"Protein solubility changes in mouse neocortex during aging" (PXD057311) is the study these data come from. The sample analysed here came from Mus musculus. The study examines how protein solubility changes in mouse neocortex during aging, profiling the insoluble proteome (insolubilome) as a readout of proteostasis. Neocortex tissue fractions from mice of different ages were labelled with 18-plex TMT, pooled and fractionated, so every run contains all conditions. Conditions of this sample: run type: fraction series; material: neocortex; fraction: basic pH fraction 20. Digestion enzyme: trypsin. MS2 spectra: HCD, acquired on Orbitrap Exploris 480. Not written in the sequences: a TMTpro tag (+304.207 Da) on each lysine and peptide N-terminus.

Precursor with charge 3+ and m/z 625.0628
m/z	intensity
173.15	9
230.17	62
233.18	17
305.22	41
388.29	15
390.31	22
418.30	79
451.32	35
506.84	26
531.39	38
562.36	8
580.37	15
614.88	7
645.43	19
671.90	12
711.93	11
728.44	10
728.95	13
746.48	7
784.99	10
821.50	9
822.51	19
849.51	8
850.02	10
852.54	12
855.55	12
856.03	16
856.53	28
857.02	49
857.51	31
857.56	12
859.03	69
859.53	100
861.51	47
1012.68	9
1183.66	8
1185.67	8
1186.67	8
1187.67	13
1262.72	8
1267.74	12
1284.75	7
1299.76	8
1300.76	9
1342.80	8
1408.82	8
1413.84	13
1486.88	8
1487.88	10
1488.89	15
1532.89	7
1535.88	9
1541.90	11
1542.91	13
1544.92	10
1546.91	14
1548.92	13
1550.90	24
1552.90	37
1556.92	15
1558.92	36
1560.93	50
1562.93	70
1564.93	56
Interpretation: LINTDKEK
Reliability: very strong, 99%
Modifications: only the fixed ones
Formula: C65[13C]21H148N14[15N]6O24
Monoisotopic mass: 1872.1502 Da
Error: +8.7 ppm
Species: Mus musculus
Neutral mass: 1872.167 Da
Stretches of unproven order: none
Peak labels:
173.15	9	none
230.17	62	none
233.18	17	none
305.22	41	tag ion
388.29	15	none
390.31	22	a1+
418.30	79	b1+
451.32	35	y1+
506.84	26	y3++
531.39	38	b2+
562.36	8	y2-H2O+
580.37	15	y2+
614.88	7	y5++
645.43	19	b3+
671.90	12	y6++
711.93	11	b7++
728.44	10	y7++
728.95	13	y7++ isotope
746.48	7	b4+
784.99	10	none
821.50	9	none
822.51	19	none
849.51	8	none
850.02	10	none
852.54	12	none
855.55	12	none
856.03	16	none
856.53	28	none
857.02	49	none
857.51	31	none
857.56	12	none
859.03	69	none
859.53	100	none
861.51	47	b5+
1012.68	9	y3+
1183.66	8	none
1185.67	8	none
1186.67	8	none
1187.67	13	none
1262.72	8	none
1267.74	12	none
1284.75	7	none
1299.76	8	none
1300.76	9	none
1342.80	8	y6+
1408.82	8	none
1413.84	13	none
1486.88	8	none
1487.88	10	none
1488.89	15	none
1532.89	7	none
1535.88	9	none
1541.90	11	none
1542.91	13	none
1544.92	10	none
1546.91	14	none
1548.92	13	none
1550.90	24	none
1552.90	37	none
1556.92	15	none
1558.92	36	none
1560.93	50	none
1562.93	70	none
1564.93	56	none